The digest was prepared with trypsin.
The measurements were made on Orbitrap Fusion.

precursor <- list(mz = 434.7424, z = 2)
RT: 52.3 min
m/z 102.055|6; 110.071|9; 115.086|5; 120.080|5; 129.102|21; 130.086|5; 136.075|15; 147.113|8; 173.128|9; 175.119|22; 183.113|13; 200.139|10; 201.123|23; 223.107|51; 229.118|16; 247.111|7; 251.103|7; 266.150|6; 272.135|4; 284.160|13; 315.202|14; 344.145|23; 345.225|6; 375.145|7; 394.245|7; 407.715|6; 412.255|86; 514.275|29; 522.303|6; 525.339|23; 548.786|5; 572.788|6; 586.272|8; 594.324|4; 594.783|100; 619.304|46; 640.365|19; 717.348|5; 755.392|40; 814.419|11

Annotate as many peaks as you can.
412.255 y4, 755.392 y7, 344.145 b3, 201.123 a2, 525.339 y5, 129.102 y1-H2O, 640.365 y6, 229.118 b2, 315.202 y3, 200.139 y2-H2O, 147.113 y1, 394.245 y4-H2O, 266.150 int. PPA, 130.086 y1-NH3

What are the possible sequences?
IDDLPPAK
Assignment confidence: 0.99

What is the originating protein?
Glucose-1-phosphate adenylyltransferase (glgD, A0A3E2VR19, Enterocloster citroniae), residues 274 to 281; number of other genes with the same peptide: 2.

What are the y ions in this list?
y1, y3, y4, y5, y6 and y7.

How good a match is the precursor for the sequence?
The theoretical m/z is 434.7424, which gives an error of +0.1 ppm.

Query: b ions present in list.
b2 and b3.